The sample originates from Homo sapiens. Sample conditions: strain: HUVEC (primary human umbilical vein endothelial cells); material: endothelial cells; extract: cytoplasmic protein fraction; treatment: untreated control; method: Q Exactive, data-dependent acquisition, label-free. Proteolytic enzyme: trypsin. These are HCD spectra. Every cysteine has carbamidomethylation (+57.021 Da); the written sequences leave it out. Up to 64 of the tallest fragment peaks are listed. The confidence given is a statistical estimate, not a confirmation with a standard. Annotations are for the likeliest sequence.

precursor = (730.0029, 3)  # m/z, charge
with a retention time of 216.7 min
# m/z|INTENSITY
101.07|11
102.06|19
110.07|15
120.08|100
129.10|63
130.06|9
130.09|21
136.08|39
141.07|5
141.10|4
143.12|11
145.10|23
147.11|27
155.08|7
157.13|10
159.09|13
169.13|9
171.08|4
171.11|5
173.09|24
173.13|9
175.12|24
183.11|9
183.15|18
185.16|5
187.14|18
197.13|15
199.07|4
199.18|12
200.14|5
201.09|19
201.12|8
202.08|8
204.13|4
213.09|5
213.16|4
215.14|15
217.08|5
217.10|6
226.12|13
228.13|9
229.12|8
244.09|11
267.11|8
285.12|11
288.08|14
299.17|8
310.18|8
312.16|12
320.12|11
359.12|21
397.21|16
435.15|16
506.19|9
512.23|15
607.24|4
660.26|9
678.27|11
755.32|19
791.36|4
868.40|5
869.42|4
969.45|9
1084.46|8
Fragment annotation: 147.11: y1 +K, 310.18: y2 +Y, 397.21: y3 +S, 512.23: y4 +D, 755.32: y6 +NE, 868.40: y7 +L, 969.45: y8 +T, 1084.46: y9 +D, 607.24: b5, 678.27: b6 +A, 791.36: b7 +I, 129.10: y1-H2O, 130.09: y1-NH3, 660.26: b6-H2O, 359.12: NED internal, 102.06: E immonium, 120.08: F immonium, 136.08: Y immonium
Best hit: [+43.0058]-TAFDEAIAELDTLNEDSYK 99%
Formula: C94H142N22O38
Calculated mass: 2186.9855 Da
Intensity explained: 45%
Bond coverage: 11 of 18
Protein match: 14-3-3 protein theta (YWHAQ, P27348)
Location: 194-212
Species: Homo sapiens
Neutral mass: 2186.987 Da
Stretches of unproven order: T1-E5, A8-L10, N14-E15